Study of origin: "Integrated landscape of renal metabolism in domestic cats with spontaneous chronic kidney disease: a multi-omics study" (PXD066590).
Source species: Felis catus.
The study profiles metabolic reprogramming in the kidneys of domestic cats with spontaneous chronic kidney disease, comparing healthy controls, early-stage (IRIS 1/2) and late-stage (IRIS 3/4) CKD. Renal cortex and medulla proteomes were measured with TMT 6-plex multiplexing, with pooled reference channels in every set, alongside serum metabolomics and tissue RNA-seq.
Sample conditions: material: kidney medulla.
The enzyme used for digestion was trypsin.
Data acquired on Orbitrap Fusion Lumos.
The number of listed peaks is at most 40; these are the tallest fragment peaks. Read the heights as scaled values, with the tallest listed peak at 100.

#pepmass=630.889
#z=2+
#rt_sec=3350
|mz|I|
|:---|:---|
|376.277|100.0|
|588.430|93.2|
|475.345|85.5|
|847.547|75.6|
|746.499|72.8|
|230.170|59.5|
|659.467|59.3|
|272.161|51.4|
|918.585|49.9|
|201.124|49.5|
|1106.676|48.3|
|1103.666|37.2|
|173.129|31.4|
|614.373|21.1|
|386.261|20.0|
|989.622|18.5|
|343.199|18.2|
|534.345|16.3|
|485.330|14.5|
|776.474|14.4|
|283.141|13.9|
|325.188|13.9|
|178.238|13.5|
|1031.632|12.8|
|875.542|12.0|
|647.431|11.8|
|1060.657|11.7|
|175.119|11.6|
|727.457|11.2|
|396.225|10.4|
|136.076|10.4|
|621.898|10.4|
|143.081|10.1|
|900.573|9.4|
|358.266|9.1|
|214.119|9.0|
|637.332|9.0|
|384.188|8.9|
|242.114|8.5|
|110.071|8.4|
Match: SIAAATSALVK[+229.1629]
Match probability: 99%
Not ruled out: none
Mods: a TMT 6/10/11-plex tag on K11; Monoisotopic mass: 1259.7652 Da; Bonds covered: 9 of 10; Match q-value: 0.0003
Ion assignments: 143.081 int. AA, 173.129 a2, 201.124 b2, 214.119 int. AAA, 230.170 tag ion, 272.161 b3, 325.188 b4-H2O, 343.199 b4, 358.266 y1-H2O, 376.277 y1, 396.225 b5-H2O, 475.345 y2, 588.430 y3, 659.467 y4, 746.499 y5, 847.547 y6, 900.573 y7-H2O, 918.585 y7, 989.622 y8, 1060.657 y9